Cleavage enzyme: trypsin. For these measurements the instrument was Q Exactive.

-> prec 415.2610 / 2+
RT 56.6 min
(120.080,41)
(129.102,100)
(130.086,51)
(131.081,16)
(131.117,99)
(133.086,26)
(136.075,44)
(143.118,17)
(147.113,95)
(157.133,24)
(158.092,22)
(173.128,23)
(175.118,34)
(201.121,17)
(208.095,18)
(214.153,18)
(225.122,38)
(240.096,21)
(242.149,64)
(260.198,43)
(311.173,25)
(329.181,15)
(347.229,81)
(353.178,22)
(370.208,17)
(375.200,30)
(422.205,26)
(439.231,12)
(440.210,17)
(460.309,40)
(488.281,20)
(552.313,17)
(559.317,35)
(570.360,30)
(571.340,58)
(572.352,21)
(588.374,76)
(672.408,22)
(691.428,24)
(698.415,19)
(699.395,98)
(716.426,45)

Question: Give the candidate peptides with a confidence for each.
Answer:
* LQQLSLK [0.99]

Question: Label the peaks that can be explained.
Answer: y1-H2O (129.102), y6-NH3 (699.395), y1 (147.113), y3 (347.229), y5 (588.374), b2 (242.149), y5-NH3 (571.340), y1-NH3 (130.086), y6 (716.426), y2 (260.198), y4 (460.309), b2-NH3 (225.122), y5-H2O (570.360), QLS-H2O internal (311.173), LS-CO internal (173.128), b3-NH3 (353.178), y6-H2O (698.415), a2 (214.153), b3 (370.208), LS internal (201.121), b5-H2O (552.313), QLS internal (329.181)

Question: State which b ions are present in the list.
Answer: b2 and b3.

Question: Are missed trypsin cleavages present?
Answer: There are none.

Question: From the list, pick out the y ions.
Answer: y1, y2, y3, y4, y5 and y6.